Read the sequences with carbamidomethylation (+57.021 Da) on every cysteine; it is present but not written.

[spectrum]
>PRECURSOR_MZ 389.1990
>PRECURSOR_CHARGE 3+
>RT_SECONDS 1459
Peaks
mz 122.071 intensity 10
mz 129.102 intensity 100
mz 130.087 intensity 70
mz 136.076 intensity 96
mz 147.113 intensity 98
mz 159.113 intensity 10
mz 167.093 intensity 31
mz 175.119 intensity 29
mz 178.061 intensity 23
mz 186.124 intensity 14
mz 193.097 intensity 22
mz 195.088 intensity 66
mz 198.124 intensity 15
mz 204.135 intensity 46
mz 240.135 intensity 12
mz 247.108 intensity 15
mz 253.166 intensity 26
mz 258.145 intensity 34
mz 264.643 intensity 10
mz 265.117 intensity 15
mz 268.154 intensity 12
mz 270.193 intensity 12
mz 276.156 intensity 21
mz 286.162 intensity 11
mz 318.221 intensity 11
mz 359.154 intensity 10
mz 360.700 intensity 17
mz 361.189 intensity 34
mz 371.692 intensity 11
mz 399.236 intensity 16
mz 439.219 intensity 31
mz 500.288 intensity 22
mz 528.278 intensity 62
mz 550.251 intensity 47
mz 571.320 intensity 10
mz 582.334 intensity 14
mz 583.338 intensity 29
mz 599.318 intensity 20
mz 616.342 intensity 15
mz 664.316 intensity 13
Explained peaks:
  129.102 y(1)-H2O
  130.087 y(1)-NH3
  136.076 imm Y
  147.113 y(1)
  253.166 b(2)-NH3
  258.145 y(2)-H2O
  264.643 b(4)++
  270.193 b(2)
  276.156 y(2)
  399.236 b(3)
  439.219 y(3)
  528.278 b(4)
  550.251 y(4)-NH3
  571.320 a(5)
  599.318 b(5)
Best hit: LREEAQYEK (confidence 99%)
Modified residues: none | Formula: C50H80N14O18 | Calculated mass: 1164.5775 Da | Error: -2.0 ppm | Matched intensity: 56% | Bond coverage: 7 of 8 | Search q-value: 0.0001 | Measured neutral mass: 1164.575 Da | Stretches of unproven order: L1-R2

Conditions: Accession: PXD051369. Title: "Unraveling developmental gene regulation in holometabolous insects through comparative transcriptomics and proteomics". Biological source: Bombyx mori. Experimental condition: material: whole animal; time: egg, freshly laid (white); stage: egg. The digestion used trypsin. Spectra from Orbitrap Exploris 480, fragmentation method HCD.